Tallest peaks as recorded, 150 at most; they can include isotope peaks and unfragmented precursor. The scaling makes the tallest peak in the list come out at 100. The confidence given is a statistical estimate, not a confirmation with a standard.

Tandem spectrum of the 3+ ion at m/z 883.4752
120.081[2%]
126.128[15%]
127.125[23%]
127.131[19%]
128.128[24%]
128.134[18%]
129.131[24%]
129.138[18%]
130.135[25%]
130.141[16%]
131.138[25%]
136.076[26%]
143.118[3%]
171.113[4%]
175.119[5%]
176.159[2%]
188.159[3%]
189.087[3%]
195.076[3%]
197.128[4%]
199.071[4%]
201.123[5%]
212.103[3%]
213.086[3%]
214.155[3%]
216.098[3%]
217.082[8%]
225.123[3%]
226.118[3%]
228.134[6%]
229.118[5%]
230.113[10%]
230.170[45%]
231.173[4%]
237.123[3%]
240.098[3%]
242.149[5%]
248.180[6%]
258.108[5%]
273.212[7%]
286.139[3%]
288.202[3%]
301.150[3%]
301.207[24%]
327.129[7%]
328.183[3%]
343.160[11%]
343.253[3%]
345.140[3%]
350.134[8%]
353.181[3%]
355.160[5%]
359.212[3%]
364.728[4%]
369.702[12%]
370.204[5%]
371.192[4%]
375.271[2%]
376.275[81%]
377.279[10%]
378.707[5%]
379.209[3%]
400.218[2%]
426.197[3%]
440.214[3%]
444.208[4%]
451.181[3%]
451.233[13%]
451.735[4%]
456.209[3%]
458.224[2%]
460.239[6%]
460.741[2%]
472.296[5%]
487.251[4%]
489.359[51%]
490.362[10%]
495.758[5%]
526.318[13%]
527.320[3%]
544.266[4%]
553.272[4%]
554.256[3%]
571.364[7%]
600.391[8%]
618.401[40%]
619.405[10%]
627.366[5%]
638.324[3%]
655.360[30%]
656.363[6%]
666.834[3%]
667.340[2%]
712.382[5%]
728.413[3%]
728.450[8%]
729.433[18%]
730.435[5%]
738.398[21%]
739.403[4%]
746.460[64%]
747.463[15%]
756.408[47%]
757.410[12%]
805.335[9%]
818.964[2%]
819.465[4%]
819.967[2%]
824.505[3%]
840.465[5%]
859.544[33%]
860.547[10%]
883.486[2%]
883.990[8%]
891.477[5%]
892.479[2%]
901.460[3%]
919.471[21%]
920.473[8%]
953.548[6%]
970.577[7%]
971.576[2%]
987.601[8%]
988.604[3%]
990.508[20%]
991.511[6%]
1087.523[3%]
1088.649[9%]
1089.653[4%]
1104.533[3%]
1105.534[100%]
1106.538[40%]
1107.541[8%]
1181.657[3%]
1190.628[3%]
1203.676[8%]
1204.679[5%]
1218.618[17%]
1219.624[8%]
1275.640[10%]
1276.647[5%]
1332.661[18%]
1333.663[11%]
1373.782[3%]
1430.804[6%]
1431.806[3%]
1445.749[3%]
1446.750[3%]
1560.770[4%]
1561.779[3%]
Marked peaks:
376.275: y1 +K(tmt)
489.359: y2 +I
618.401: y3 +E
746.460: y4 +Q
859.544: y5 +I
987.601: y6 +Q
1088.649: y7 +T
1203.676: y8 +D
1373.782: y10 +GL
1430.804: y11 +G
301.207: b1 +(tmt)-A
526.318: b3 +PQ
655.360: b4 +E
756.408: b5 +T
919.471: b6 +Y
990.508: b7 +A
1105.534: b8 +D
1218.618: b9 +I
1275.640: b10 +G
1332.661: b11 +G
1445.749: b12 +L
1560.770: b13 +D
600.391: y3-H2O
728.450: y4-H2O
729.433: y4-NH3
364.728: y4-H2O^2
970.577: y6-NH3
738.398: b5-H2O
901.460: b6-H2O
1087.523: b8-H2O
273.212: a1
627.366: a4
728.413: a5
891.477: a6
1190.628: a9
143.118: int IG-CO
171.113: int IG
189.087: int DT-CO
199.071: int DT-H2O
201.123: int DI-CO
212.103: int TQ-H2O
214.155: int QI-CO
217.082: int DT
226.118: int PQ
228.134: int IGG
229.118: int DI
230.113: int TQ
240.098: int QE-H2O
242.149: int QI
258.108: int QE
286.139: int DIG
327.129: int DTQ-H2O
343.160: int DIGG
345.140: int DTQ
350.134: int YAD
353.181: int IQE-H2O
355.160: int PQE
371.192: int IQE
451.181: int TYAD
456.209: int PQET
458.224: int LDTQ
136.076: immonium Y
230.170: intact tag
126.128: reporter ion
127.125: reporter ion
127.131: reporter ion
128.128: reporter ion
128.134: reporter ion
129.131: reporter ion
129.138: reporter ion
130.135: reporter ion
130.141: reporter ion
131.138: reporter ion
231.173: intact tag isotope
377.279: y1 isotope
490.362: y2 isotope
527.320: b3 isotope
619.405: y3 isotope
656.363: b4 isotope
730.435: y4-NH3 isotope
739.403: b5-H2O isotope
747.463: y4 isotope
757.410: b5 isotope
860.547: y5 isotope
892.479: a6 isotope
920.473: b6 isotope
971.576: y6-NH3 isotope
988.604: y6 isotope
991.511: b7 isotope
1089.653: y7 isotope
1106.538: b8 isotope
1107.541: b8 2nd isotope
1204.679: y8 isotope
1219.624: b9 isotope
1276.647: b10 isotope
1333.663: b11 isotope
1431.806: y11 isotope
1446.750: b12 isotope
1561.779: b13 isotope
Hits:
1. (tmt)-APQETYADIGGLDTQIQEIK(tmt), 99%
Mods: a TMT 6/10/11-plex tag on the N-terminus and a TMT 6/10/11-plex tag on K20; Calculated mass: 2647.4111 Da; Intensity explained: 86%; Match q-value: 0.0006; Measured neutral mass: 2647.404 Da

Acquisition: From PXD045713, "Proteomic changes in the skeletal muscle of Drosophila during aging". The sample was prepared from Drosophila melanogaster. The sample: run type: fraction series; strain: w1118; material: thorax (skeletal muscle), male; mixed conditions: age 1 week and 8 weeks; fraction: 7. Digestion of the proteins employed trypsin. Mass spectrometer: Orbitrap Fusion. Fragmentation method: HCD.